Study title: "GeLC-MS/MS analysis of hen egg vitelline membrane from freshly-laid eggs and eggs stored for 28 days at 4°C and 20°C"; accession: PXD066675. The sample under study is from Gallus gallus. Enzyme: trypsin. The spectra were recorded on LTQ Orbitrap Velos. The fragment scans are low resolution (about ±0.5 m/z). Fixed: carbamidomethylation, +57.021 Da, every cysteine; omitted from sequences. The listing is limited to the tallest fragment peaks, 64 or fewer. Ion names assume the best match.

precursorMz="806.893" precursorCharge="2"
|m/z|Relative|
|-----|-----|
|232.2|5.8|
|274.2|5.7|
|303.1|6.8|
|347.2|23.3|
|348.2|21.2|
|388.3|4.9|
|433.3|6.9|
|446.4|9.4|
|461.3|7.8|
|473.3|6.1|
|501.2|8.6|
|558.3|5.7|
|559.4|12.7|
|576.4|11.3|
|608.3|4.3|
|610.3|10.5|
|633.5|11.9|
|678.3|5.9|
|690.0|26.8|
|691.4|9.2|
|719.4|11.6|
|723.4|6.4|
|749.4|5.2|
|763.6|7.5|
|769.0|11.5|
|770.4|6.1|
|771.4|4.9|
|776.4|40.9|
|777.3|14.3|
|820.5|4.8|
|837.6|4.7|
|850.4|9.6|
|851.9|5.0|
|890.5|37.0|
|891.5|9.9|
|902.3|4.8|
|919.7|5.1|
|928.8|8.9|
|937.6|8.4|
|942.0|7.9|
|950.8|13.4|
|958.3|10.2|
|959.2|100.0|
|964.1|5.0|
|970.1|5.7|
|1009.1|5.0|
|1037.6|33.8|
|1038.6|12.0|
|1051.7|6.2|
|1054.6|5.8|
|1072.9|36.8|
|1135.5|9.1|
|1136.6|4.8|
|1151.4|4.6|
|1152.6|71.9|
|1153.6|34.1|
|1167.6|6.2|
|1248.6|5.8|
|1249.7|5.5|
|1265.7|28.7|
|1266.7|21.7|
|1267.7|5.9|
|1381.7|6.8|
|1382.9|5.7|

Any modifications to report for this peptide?
None.

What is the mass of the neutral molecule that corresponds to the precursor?
It is 1611.771 Da, since (m/z − 1.00728) × 2 gives that value.

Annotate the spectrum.
232.2 = y2 +GR, 347.2 = y3 +D, 446.4 = y4 +V, 559.4 = y5 +L, 719.4 = y6 +C, 776.4 = y7 +G, 890.5 = y8 +N, 1037.6 = y9 +F, 1152.6 = y10 +D, 1265.7 = y11 +I, 633.5 = y11(2+), 690.0 = y12(2+) +I, 461.3 = b4, 576.4 = b5 +D, 723.4 = b6 +F, 837.6 = b7 +N, 1054.6 = b9 +GC, 1167.6 = b10 +L, 1266.7 = b11 +V, 1381.7 = b12 +D, 1135.5 = y10-NH3, 558.3 = b5-H2O, 820.5 = b7-NH3, 433.3 = a4, 777.3 = y7 M+1, 891.5 = y8 M+1, 1038.6 = y9 M+1, 1136.6 = y10-NH3 M+1, 1153.6 = y10 M+1, 1267.7 = b11 M+1

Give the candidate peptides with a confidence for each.
YAIIDFNGCLVDGR (0.99)

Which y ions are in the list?
y2, y3, y4, y5, y6, y7, y8, y9, y10, y11 and y12.